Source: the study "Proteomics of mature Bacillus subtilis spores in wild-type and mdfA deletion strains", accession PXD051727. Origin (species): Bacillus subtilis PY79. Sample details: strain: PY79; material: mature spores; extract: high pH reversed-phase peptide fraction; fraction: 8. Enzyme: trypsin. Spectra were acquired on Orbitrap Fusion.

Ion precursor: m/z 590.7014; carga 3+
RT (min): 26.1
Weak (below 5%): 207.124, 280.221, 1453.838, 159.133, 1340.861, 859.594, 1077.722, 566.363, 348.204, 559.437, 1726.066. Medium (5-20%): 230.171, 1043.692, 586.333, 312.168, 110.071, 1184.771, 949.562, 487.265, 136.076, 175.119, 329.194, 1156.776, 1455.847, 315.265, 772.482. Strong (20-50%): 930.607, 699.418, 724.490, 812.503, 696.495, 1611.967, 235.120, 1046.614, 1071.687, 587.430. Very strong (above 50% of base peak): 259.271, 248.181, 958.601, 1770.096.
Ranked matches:
  (+229.16)-K(+229.16)HPHIIVGTPGR (0.99)
Modifications: a TMT 6/10/11-plex tag on the N-terminus and a TMT 6/10/11-plex tag on K1
Theoretical neutral mass: 1769.0830 Da
Mass error: -0.4 ppm
Matched intensity: 68%
Protein: Probable ATP-dependent RNA helicase YfmL (yfmL, O34750)
Protein positions: 121-132
Species: Bacillus subtilis
Precursor neutral mass: 1769.082 Da
Peak assignments:
175.119 → y1 +R
329.194 → y3 +PG
487.265 → y5 +GT
586.333 → y6 +V
699.418 → y7 +I
812.503 → y8 +I
949.562 → y9 +H
1046.614 → y10 +P
587.430 → b1 +(+229.16)-K(+229.16)
724.490 → b2 +H
958.601 → b4 +PH
1071.687 → b5 +I
1184.771 → b6 +I
1340.861 → b8 +VG
312.168 → y3-17
559.437 → a1
696.495 → a2
930.607 → a4
1043.692 → a5
1156.776 → a6
1770.096 → precursor
207.124 → internal HP-28
235.120 → internal HP
348.204 → internal PHI
110.071 → H immonium
230.171 → cleaved tag